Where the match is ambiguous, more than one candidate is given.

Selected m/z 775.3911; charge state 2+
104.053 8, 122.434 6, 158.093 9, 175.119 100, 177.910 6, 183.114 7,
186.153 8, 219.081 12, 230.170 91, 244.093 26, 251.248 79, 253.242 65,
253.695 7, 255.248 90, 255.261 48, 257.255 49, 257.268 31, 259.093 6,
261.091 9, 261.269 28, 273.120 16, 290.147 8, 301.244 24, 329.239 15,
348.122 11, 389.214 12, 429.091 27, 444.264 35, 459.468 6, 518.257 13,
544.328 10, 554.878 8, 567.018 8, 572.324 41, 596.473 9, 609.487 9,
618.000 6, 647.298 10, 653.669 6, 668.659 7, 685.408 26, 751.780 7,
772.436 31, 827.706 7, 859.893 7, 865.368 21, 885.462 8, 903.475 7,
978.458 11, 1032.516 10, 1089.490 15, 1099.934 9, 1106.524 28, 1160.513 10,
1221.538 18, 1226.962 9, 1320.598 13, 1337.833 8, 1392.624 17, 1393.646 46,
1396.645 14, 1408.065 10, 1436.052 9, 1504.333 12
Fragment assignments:
175.119 → y1 +R
290.147 → y2 +D
389.214 → y3 +V
518.257 → y4 +E
647.298 → y5 +E
865.368 → y7 +SM
978.458 → y8 +I
1106.524 → y9 +Q
1221.538 → y10 +D
329.239 → b1 +(tmt)-V
444.264 → b2 +D
572.324 → b3 +Q
685.408 → b4 +I
772.436 → b5 +S
903.475 → b6 +M
1032.516 → b7 +E
158.093 → y1-NH3
273.120 → y2-NH3
1089.490 → y9-NH3
885.462 → b6-H2O
301.244 → a1
544.328 → a3
348.122 → int(SME)
104.053 → M immonium
230.170 → intact tag
Putative peptide: (tmt)-VDQISMEEVDR 99%
PTMs: a TMT 6/10/11-plex tag on the N-terminus
Chemical formula: C61[13C]4H109N16[15N]O24S
Calculated mass: 1548.7657 Da
Explained intensity: 44%
Precursor neutral mass: 1548.768 Da
Residues whose order the peaks leave open: none

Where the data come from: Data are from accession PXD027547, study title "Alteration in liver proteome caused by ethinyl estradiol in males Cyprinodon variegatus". This sample is of Cyprinodon variegatus origin. Sample details: run type: fraction series; material: liver; sex: male; TMT mix: 5 ethinyl estradiol 100 ng/L pools and 5 solvent control (DMSO) pools; time: 7 days exposure. The proteins underwent trypsin digestion. The data come from LTQ Orbitrap Elite.